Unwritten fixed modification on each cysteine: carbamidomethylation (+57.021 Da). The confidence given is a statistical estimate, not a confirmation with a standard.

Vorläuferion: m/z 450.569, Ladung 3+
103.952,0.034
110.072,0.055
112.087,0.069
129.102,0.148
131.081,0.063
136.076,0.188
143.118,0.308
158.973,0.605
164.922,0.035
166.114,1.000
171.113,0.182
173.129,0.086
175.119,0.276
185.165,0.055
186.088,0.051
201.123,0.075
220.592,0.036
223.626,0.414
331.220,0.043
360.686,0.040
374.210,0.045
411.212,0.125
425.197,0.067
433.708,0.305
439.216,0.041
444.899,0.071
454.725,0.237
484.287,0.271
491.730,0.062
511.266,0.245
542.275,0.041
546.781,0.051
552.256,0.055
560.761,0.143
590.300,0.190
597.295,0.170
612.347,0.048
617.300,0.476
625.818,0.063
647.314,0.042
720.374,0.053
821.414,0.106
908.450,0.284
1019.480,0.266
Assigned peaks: y1+ +R (175.119) | y2+ +R (331.220) | y2++ (166.114) | y3++ +D (223.626) | y6++ +QYE (433.708) | y9++ +LRD (625.818) | b4+ (484.287) | b5+ +Q (612.347) | b8+ +YED (1019.480) | y6-NH3++ (425.197) | y8-NH3++ (560.761) | y9-NH3++ (617.300) | a2+ (185.165) | parent-NH3+++ (444.899) | immonium R-NH3 (112.087) | immonium Y (136.076)
Match: VLRDQYEDRR (0.99)
Intensity explained: 52%
Bonds covered: 6 of 9
From protein: Poly(A)-specific ribonuclease PARN (parn, Q90ZA1)
Location: 141-150

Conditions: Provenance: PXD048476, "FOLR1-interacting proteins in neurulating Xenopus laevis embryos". Sample origin: Xenopus laevis. The digesting enzyme was trypsin. The experiment used Q Exactive as its mass spectrometer.